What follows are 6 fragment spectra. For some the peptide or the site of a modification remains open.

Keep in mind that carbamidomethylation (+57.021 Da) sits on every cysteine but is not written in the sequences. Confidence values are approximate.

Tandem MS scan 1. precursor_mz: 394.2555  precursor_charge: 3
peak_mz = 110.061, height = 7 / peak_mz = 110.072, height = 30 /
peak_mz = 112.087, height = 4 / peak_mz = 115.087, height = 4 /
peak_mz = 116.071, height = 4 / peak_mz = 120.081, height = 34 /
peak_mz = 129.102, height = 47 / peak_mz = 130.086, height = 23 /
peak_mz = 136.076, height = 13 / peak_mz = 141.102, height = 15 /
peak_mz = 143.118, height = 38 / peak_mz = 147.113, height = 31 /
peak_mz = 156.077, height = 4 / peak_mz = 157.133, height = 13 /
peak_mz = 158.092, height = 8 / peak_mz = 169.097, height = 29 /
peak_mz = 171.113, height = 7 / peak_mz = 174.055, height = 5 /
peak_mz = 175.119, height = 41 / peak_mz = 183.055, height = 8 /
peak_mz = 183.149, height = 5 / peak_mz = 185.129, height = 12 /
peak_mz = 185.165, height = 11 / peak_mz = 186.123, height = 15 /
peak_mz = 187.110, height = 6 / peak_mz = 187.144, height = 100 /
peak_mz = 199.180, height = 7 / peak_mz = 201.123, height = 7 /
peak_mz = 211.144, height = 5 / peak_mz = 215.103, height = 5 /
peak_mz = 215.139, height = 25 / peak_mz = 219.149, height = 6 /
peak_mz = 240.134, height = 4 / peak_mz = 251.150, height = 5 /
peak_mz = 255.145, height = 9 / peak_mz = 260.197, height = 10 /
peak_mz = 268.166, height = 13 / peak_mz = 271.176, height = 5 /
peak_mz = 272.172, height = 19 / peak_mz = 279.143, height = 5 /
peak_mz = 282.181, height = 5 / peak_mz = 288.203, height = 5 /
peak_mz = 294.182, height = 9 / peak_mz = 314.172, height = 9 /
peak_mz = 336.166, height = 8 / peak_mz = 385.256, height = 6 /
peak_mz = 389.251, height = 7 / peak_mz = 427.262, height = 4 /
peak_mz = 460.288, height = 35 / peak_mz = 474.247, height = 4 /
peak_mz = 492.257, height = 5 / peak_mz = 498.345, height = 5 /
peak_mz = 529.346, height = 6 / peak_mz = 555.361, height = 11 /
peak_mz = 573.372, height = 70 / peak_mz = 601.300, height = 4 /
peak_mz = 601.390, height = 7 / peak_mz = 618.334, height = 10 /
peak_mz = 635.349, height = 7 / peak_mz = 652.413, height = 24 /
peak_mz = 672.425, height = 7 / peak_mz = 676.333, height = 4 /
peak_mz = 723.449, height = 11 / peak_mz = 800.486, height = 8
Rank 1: IVVRSPLQLR 65%
Annotated peaks:
- Imm-R-NH3, 112.087
- y1-NH3+, 158.092
- y1+, 175.119
- a2+, 185.165
- y2-NH3+, 271.176
- y2+, 288.203
- y4+, 529.346
- b5+, 555.361
- b6+, 652.413

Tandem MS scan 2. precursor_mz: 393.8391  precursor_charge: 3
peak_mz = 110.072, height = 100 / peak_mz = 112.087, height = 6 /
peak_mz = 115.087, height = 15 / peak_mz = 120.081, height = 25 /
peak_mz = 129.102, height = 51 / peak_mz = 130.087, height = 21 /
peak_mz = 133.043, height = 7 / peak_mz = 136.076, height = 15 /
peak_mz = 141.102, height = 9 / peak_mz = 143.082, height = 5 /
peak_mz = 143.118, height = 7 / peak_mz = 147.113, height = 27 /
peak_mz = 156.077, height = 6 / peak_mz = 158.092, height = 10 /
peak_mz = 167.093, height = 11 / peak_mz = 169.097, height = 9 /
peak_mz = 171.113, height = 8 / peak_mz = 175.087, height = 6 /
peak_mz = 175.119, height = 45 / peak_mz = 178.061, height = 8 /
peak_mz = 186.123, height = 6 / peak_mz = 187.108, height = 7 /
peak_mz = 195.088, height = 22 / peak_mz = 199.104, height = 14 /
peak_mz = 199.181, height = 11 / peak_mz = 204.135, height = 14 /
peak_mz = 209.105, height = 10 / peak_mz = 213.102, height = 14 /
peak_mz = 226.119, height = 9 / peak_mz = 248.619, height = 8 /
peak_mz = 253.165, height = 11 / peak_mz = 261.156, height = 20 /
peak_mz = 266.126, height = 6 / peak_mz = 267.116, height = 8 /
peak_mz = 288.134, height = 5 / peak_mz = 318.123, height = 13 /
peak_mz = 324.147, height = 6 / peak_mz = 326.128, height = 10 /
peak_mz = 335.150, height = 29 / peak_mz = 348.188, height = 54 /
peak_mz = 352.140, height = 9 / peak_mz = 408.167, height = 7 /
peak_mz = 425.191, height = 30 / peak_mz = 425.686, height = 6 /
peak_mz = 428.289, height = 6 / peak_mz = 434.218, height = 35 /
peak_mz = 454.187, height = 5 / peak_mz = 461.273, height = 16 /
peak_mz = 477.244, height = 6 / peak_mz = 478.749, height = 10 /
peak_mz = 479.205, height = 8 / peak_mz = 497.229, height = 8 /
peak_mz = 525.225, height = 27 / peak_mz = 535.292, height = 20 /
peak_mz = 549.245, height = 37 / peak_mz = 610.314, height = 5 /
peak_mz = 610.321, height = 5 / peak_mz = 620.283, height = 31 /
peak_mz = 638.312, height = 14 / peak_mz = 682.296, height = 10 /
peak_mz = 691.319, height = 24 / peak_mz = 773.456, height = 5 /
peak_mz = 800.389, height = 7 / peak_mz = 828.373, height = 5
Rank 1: M[Oxidation]FGHAADVCR 99%
Mods: oxidation on M1
Calculated monoisotopic mass: 1178.4961 Da
Mass error: -0.5 ppm
Bonds covered: 7 of 9
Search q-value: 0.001
Taxon: Spodoptera frugiperda
Stretches of unproven order: M1-G3
Annotated peaks:
- Imm-H, 110.072
- Imm-R-NH3, 112.087
- Imm-F, 120.081
- Imm-C(cam), 133.043
- y1-NH3+, 158.092
- y1+, 175.119
- GHA internal, 266.126
- a2+, 267.116
- b3-CH4SO+, 288.134
- y2-NH3+, 318.123
- y2+, 335.150
- b4-CH4SO+, 425.191
- y3+, 434.218
- y4+, 549.245
- y5+, 620.283
- b7-CH4SO+, 682.296
- y6+, 691.319
- y7+, 828.373

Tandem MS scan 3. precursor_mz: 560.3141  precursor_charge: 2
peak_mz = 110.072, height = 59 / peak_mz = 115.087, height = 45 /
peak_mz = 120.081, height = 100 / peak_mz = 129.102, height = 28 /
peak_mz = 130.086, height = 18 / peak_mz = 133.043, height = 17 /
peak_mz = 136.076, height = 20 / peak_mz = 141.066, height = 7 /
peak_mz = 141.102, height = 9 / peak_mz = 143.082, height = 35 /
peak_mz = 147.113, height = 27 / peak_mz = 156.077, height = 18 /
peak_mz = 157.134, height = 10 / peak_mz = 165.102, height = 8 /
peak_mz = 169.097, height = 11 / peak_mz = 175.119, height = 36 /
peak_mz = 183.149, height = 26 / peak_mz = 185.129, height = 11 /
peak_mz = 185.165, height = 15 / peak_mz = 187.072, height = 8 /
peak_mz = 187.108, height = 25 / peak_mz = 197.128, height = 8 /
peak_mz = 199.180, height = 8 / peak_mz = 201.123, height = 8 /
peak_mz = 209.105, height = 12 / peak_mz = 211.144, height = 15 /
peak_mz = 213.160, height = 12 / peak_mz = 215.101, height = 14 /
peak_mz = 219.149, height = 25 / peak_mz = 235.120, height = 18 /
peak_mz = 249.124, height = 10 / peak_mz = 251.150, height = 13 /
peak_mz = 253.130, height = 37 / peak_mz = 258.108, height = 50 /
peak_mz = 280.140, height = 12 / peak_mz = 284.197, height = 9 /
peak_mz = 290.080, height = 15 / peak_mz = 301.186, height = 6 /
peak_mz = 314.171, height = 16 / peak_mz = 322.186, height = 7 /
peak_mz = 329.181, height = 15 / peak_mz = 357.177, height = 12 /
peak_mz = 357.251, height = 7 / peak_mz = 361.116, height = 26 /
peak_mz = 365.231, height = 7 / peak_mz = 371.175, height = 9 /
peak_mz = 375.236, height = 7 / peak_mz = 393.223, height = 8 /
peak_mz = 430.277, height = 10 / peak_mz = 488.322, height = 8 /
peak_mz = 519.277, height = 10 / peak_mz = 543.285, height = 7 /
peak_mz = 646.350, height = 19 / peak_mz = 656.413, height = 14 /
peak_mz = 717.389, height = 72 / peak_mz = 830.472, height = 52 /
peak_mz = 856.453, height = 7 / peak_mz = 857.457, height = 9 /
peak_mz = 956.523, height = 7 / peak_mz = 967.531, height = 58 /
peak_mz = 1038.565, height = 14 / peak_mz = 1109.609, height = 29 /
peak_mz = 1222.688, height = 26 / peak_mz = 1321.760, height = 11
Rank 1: unidentified

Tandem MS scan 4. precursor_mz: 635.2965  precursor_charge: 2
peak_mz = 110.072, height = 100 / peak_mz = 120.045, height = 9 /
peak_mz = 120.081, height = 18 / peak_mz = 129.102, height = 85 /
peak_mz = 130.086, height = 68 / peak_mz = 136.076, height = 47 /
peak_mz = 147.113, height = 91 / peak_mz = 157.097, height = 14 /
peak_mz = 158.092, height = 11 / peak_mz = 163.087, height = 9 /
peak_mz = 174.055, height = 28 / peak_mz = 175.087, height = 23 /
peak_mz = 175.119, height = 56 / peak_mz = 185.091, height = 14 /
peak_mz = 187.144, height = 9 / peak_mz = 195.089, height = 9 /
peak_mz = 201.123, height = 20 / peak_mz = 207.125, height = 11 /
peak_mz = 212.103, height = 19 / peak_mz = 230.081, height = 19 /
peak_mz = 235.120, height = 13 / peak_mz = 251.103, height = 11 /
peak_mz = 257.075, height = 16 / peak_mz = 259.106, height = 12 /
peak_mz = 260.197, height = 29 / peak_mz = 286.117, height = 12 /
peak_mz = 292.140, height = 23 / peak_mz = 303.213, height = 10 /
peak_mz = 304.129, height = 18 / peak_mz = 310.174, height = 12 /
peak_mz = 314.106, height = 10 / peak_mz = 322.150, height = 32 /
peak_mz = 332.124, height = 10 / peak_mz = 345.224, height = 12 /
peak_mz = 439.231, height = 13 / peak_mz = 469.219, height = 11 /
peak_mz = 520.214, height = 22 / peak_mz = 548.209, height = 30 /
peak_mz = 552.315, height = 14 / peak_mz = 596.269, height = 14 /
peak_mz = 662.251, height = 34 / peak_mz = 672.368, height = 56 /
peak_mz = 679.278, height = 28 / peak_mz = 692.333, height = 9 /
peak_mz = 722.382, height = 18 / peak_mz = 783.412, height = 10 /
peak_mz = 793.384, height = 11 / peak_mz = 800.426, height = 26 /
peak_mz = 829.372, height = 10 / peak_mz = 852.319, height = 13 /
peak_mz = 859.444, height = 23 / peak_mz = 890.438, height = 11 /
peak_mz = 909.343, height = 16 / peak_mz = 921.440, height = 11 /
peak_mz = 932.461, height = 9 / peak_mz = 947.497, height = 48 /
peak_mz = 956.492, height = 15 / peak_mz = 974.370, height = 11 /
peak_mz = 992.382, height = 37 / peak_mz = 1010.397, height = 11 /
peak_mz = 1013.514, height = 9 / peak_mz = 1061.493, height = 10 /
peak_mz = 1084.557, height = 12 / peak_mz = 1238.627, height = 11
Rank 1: unidentified

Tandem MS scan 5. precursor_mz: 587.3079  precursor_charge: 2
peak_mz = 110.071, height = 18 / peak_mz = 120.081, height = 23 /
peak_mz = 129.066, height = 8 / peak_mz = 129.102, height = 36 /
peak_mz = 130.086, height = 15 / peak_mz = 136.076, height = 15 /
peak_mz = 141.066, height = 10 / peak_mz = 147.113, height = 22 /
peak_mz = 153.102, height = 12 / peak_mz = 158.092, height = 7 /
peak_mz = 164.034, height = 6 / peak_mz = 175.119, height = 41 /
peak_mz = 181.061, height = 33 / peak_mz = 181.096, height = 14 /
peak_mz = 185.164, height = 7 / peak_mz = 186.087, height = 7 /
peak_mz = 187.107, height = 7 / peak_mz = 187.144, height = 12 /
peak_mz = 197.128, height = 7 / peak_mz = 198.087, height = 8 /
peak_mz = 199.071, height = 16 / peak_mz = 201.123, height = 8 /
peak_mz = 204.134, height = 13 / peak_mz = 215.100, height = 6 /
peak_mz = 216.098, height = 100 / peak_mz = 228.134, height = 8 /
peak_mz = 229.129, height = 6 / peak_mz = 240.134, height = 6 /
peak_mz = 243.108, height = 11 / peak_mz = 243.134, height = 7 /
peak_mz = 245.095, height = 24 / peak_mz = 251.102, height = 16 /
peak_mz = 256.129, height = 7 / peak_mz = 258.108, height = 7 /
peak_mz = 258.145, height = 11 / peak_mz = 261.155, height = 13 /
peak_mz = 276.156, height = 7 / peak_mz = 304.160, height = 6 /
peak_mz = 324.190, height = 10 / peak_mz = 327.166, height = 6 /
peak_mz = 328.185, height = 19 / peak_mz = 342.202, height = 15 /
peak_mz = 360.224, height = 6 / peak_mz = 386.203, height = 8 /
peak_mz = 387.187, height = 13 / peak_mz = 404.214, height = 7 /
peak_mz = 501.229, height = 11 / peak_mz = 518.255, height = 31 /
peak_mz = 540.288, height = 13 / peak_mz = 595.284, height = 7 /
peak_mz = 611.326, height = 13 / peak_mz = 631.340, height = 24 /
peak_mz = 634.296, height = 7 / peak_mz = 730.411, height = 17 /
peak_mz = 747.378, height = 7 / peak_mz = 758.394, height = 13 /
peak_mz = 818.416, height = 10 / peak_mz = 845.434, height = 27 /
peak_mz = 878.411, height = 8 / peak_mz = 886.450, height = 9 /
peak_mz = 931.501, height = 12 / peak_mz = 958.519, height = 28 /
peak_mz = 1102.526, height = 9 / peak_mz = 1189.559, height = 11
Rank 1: SQLDVLNQEK 99%
Mods: none
Calculated monoisotopic mass: 1172.6037 Da
Mass error: -2.1 ppm
Bonds covered: 8 of 9
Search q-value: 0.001
Stretches of unproven order: S1-Q2
Annotated peaks:
- y1-H2O+, 129.102
- y1-NH3+, 130.086
- y1+, 147.113
- b2-H2O+, 198.087
- b2-NH3+, 199.071
- b2+, 216.098
- y2-H2O+, 258.145
- y2+, 276.156
- LDV internal, 328.185
- y3-H2O+, 386.203
- y3-NH3+, 387.187
- y3+, 404.214
- y4-NH3+, 501.229
- y4+, 518.255
- y5+, 631.340
- y6+, 730.411
- y7+, 845.434
- y8+, 958.519

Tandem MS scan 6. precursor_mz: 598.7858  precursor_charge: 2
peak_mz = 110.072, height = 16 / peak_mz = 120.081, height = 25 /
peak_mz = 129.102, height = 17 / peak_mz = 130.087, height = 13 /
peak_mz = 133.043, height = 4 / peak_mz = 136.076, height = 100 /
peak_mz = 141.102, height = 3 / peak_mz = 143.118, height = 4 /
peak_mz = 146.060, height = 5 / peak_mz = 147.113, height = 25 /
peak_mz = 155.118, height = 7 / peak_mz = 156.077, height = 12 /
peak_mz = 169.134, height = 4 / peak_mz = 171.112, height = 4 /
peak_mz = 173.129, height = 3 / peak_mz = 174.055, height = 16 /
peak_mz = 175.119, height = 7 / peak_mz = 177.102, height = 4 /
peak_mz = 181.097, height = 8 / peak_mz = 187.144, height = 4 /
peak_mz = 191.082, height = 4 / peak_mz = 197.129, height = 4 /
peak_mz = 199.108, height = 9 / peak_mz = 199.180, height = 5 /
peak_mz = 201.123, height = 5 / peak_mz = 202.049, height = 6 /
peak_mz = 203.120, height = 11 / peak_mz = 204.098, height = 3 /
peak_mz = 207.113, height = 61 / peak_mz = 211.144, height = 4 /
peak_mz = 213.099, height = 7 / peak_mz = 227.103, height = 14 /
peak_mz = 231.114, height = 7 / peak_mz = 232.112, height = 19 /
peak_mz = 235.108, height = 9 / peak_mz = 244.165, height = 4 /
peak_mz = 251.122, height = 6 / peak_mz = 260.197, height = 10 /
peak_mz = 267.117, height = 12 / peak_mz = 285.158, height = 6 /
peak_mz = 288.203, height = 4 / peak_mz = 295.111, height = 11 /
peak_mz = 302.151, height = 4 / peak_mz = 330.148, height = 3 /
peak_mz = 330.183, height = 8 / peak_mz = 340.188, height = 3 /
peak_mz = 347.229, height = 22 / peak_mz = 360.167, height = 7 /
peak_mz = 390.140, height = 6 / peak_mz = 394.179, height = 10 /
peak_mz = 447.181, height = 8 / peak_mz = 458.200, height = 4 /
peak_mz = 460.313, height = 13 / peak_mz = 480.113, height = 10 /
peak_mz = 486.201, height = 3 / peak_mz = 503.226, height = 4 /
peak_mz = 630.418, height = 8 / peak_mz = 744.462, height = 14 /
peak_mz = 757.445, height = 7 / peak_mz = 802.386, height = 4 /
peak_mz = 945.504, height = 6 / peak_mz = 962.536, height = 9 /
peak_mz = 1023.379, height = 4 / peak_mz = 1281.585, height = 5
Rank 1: unassigned

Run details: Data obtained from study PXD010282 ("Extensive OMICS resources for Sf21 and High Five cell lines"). Organisms in this study: Spodoptera frugiperda and Trichoplusia ni. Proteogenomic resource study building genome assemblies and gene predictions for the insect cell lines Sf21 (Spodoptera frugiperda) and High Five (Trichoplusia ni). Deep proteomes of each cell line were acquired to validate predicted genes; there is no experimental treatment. Protein cleavage by trypsin. Fragment peaks have been charge-reduced to 1+ wherever their charge could be determined.